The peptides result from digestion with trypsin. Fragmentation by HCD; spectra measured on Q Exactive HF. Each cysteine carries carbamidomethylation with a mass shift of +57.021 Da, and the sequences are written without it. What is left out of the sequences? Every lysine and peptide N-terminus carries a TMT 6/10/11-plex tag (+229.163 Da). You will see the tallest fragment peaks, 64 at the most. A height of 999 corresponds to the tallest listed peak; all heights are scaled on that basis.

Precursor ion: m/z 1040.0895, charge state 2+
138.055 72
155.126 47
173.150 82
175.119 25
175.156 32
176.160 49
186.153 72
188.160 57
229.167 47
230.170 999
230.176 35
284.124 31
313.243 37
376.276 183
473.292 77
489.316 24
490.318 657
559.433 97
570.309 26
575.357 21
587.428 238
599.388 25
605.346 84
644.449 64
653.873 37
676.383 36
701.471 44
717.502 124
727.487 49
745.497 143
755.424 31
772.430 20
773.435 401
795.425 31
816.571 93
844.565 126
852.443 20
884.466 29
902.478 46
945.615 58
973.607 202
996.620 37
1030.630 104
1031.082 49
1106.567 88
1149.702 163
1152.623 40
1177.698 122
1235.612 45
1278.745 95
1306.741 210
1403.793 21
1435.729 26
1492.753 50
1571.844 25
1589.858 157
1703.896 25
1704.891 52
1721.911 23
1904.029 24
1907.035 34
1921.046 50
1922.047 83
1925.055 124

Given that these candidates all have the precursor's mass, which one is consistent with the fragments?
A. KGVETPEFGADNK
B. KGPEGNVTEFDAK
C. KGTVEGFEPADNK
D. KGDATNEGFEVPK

C.

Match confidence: 99%
Peak identities: 230.17 tag ion; 284.12 int PAD; 376.28 y(1); 473.29 y(2)-NH3; 490.32 y(2); 559.43 a(1); 587.43 b(1); 605.35 y(3); 644.45 b(2); 653.87 b(8)++; 676.38 y(4); 717.50 a(3); 727.49 b(3)-H2O; 745.50 b(3); 755.42 y(5)-H2O; 773.44 y(5); 795.43 b(11)++; 816.57 a(4); 844.57 b(4); 884.47 y(6)-H2O; 902.48 y(6); 945.62 a(5); 973.61 b(5); 1030.63 b(6); 1031.08 p-H2O++; 1106.57 y(8); 1149.70 a(7); 1177.70 b(7); 1235.61 y(9); 1278.75 a(8); 1306.74 b(8); 1403.79 b(9); 1435.73 y(11); 1492.75 y(12); 1571.84 b(11)-H2O; 1589.86 b(11); 1703.90 b(12); 1704.89 b(12) isotope